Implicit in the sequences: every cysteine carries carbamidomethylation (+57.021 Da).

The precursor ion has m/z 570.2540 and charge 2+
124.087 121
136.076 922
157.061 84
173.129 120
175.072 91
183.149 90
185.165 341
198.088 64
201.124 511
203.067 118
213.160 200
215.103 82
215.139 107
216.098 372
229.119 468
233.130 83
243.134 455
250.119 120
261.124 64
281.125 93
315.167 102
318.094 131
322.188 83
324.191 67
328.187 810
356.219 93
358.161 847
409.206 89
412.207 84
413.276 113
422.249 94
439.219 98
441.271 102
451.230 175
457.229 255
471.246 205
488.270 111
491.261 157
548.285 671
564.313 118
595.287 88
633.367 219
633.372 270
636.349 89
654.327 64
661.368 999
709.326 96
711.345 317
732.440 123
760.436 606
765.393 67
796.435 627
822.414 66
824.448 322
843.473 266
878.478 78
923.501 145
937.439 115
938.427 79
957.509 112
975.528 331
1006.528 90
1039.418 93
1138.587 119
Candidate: SDDLNWFDK
Est. probability: 90%
Modifications: none
Elemental formula: C51H70N12O18
Theoretical neutral mass: 1138.4931 Da
Error: +0.3 ppm
From protein: Trichohyalin-like (LOC113503370, A0A7E5WJU6)
Position in protein: 526-534
Order taken from the database: S1-D2, F7-K9
Fragment assignments: a2 175.07, b2 203.07, b3 318.09, y3 409.21, y4 595.29, y5 709.33, y6 822.41, y7 937.44

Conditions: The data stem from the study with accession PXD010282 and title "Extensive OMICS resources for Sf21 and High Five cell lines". Organisms in this study: Spodoptera frugiperda and Trichoplusia ni. Conditions of this sample: strain: High Five; material: cells; extract: tryptic peptides, high pH reversed-phase prefractionated; method: MaxQuant Andromeda peak list, HCD FTMS. The peptides result from digestion with trypsin. These are deconvoluted peaks, so an ion of higher charge, the precursor included, can appear at its 1+ m/z.